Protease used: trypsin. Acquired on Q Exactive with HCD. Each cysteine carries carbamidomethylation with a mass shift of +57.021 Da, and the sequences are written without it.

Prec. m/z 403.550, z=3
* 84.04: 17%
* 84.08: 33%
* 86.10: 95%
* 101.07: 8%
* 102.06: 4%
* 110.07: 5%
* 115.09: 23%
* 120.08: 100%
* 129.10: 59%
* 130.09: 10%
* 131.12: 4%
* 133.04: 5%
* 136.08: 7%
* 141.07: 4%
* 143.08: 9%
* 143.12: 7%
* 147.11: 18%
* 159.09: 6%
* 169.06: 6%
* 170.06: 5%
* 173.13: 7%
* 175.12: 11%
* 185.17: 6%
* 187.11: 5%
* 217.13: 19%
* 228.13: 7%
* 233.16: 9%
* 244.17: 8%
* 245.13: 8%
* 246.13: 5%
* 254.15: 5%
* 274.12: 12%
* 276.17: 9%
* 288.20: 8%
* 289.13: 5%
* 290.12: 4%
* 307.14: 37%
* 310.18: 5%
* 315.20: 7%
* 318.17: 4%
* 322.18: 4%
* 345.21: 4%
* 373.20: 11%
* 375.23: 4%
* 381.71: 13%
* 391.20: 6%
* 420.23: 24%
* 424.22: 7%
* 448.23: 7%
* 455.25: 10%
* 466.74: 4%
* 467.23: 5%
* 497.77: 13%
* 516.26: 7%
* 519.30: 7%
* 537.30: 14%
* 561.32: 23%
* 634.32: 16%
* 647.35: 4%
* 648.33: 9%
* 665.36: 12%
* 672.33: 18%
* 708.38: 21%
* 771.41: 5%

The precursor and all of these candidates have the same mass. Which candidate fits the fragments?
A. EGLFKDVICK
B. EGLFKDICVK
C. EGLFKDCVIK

Option: A; peptide: EGLFKDVICK. b and y ions matched: 7 for A, 5 for B and 5 for C.

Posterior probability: 99%
Annotated peaks: y1+ at 147.11, y2+ at 307.14, y3+ at 420.23, y4+ at 519.30, y5+ at 634.32, y6++ at 381.71, y7++ at 455.25, y1-H2O+ at 129.10, y1-NH3+ at 130.09, y2-H2O+ at 289.13, y2-NH3+ at 290.12, y6-NH3++ at 373.20, b2-H2O+ at 169.06, b6-H2O+ at 672.33, a1+ at 102.06, int(IC-CO) at 246.13, int(IC) at 274.12, int(FK) at 276.17, int(FKD) at 391.20, immonium E-H2O at 84.04, immonium K-NH3 at 84.08, immonium L/I at 86.10, immonium F at 120.08, immonium C(cam) at 133.04